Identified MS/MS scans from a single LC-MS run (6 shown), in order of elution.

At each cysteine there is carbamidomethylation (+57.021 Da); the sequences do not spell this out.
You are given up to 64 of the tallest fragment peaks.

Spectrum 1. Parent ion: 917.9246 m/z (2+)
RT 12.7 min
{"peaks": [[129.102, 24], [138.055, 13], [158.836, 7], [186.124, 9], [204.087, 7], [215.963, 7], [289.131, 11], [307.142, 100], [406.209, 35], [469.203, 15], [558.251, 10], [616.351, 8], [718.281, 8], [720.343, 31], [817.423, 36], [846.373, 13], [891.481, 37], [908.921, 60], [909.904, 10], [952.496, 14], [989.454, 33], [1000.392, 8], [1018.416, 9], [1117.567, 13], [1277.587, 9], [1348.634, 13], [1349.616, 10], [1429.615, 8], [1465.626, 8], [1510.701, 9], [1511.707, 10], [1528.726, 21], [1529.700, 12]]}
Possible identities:
- EGGKDACKGDSGGPLVCK - fairly confident
Peak identities:
y1-18	129.10
internal GK	186.12
y2-18	289.13
y2	307.14
y3	406.21
b5-18	469.20
b6	558.25
y5	616.35
b7	718.28
y8	817.42
b8	846.37
precursor-18^2	908.92
y10	989.45
b10	1018.42
y11	1117.57
y12	1277.59
y13	1348.63
b15	1429.62
b16-18	1510.70
b16-17	1511.71
b16	1528.73

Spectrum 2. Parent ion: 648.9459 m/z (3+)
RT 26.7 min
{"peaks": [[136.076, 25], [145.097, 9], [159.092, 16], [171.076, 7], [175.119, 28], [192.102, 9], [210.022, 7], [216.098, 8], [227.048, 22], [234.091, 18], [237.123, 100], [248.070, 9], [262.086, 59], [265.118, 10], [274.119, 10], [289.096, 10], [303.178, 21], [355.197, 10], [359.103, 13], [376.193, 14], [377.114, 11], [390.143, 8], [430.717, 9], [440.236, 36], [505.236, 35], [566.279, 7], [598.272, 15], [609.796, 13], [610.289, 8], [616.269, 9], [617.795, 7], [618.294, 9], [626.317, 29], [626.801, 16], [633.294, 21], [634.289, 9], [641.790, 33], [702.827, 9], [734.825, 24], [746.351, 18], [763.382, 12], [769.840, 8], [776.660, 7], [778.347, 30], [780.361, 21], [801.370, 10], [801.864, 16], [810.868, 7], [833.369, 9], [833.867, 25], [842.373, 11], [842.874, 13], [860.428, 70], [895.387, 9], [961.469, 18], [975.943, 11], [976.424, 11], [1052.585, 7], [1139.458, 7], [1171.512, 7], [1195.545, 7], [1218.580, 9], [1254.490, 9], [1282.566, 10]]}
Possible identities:
- TCQSWSSM(ox)TPHWHQR - confident
Peak identities:
Imm-W	159.09
y1	175.12
internal QS	216.10
a2	234.09
b2	262.09
internal SW	274.12
internal CQ	289.10
y2	303.18
b3	390.14
y6^2	430.72
y3	440.24
y9-64^2	566.28
y9^2	598.27
y4	626.32
y10^2	641.79
y11-64^2	702.83
y11^2	734.83
y5-17	746.35
y5	763.38
y12-17^2	769.84
y12^2	778.35
y13-18^2	833.37
y13-17^2	833.87
y13^2	842.37
y13^2 iso1	842.87
y6	860.43
y7	961.47
y9	1195.55
y10-64	1218.58
y10	1282.57

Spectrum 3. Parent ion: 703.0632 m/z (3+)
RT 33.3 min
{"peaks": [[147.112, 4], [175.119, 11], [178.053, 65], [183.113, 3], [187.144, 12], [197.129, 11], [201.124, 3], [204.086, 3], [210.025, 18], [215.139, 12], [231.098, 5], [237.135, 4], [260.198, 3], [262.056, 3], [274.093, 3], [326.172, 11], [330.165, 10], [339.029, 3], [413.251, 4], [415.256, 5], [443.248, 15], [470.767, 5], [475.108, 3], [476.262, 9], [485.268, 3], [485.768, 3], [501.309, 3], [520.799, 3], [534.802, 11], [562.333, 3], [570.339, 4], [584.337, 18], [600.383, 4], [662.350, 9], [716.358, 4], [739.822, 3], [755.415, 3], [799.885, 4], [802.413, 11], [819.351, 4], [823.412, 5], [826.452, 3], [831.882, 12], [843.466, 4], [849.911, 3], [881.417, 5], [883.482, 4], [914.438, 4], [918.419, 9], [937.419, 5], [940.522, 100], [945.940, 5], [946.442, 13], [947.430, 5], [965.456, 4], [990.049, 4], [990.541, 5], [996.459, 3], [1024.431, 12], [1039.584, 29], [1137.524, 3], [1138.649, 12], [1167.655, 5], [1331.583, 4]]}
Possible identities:
- KGGVASGFKHVVPNEVVVQR - confident
Peak identities:
y1	175.12
b5	413.25
y8^2	470.77
b10-18^2	476.26
b10^2	485.27
b10^2 iso1	485.77
y4	501.31
b11^2	534.80
b12^2	584.34
y5	600.38
y7-17	826.45
y7	843.47
y16^2	883.48
y8	940.52
y19^2	990.05
y9	1039.58
y10	1138.65
b12	1167.66

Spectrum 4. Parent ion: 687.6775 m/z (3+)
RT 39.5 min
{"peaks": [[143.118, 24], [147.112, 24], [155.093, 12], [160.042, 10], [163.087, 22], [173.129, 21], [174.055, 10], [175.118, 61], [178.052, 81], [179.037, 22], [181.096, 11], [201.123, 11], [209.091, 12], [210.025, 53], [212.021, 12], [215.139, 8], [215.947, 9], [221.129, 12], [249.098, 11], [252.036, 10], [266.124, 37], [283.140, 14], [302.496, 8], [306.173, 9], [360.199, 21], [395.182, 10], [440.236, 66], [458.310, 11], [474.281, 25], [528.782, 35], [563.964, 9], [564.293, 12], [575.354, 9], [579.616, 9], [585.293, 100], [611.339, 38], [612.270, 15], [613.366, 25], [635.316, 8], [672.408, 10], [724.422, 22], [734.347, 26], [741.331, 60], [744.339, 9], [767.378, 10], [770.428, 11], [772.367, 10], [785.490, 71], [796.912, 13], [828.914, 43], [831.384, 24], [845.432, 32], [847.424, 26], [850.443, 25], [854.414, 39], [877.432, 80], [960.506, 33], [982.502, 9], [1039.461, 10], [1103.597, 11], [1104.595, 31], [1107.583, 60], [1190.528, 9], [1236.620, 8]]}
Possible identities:
- (pyro)-QPVPGQQM(ox)TLKIEGDHGAR - fairly confident
Peak identities:
y1	175.12
a2	181.10
b2	209.09
internal HGA	266.12
internal PGQ	283.14
y4	440.24
y16^3	585.29
y7	741.33
y15-64^2	796.91
y15^2	828.91
y16-64^2	845.43
y8	854.41
y16^2	877.43
y9	982.50

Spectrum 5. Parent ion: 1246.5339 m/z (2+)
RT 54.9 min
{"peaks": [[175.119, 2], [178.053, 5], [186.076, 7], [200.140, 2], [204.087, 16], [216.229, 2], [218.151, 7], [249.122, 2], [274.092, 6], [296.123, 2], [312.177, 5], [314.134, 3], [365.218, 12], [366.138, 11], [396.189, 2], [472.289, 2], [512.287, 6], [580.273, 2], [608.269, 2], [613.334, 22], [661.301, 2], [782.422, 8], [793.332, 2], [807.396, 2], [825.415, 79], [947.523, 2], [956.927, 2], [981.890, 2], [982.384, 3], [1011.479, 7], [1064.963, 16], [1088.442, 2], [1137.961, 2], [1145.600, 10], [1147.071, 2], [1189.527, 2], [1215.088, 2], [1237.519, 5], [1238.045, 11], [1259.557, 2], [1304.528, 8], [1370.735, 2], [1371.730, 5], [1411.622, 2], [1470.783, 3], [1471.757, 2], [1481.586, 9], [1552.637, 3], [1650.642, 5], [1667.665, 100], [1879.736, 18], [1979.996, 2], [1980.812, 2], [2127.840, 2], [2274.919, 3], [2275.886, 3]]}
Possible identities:
- FTDSENVCQERDADPDTFFAK - confident
Peak identities:
y2-18	200.14
y2	218.15
b2	249.12
internal PDT-18	296.12
internal PDT	314.13
y3	365.22
internal TFF	396.19
y4	512.29
internal PDTFF	608.27
y5	613.33
b7	793.33
y7-18	807.40
y7	825.42
y16^2	956.93
b17-18^2	981.89
b17-17^2	982.38
y9	1011.48
y18^2	1064.96
b19^2	1137.96
precursor-18^2	1237.52
b12	1481.59
b13	1552.64
b14-17	1650.64
b14	1667.67
b16	1879.74
b17	1980.81
b18	2127.84
b19	2274.92

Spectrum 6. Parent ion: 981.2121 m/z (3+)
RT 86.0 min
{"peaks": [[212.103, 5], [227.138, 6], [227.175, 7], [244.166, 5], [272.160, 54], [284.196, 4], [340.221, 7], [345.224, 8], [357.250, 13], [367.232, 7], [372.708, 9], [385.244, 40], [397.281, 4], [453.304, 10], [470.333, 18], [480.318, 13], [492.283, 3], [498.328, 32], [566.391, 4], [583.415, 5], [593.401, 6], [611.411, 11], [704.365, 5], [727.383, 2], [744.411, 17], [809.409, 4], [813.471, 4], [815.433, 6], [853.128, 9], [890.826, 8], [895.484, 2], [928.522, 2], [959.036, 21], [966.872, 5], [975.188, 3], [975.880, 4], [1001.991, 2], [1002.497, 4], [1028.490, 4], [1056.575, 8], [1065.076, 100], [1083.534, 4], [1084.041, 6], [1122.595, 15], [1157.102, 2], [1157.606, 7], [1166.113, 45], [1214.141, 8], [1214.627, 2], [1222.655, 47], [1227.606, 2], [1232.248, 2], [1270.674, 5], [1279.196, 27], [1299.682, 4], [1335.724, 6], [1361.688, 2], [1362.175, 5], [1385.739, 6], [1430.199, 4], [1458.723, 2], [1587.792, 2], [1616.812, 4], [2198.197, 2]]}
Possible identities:
- TGLLLLSDPDKVTIGLLFWDGRGEGLR - fairly confident
Peak identities:
internal LL	227.18
a3	244.17
b3	272.16
internal GLL	284.20
y3	345.22
a4	357.25
b4-18	367.23
y7^2	372.71
b4	385.24
internal GLLL	397.28
a5	470.33
b5-18	480.32
b5	498.33
a6	583.42
b6-18	593.40
b6	611.41
y7-17	727.38
y7	744.41
b8	813.47
y24^3	890.83
y25^3	928.52
y17^2	959.04
y9-17	1028.49
y19^2	1065.08
y20^2	1122.60
y21-18^2	1157.10
y21^2	1166.11
y22-17^2	1214.14
y22^2	1222.66
y23-17^2	1270.67
y23^2	1279.20
y24^2	1335.72
b20	2198.20

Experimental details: The sample was sourced from Homo sapiens. Sample details: material: depleted plasma; treatment: adalimumab; clinical group: axial spondyloarthritis, non-responder. For digestion, trypsin was used. Note that the instrument was Q Exactive HF.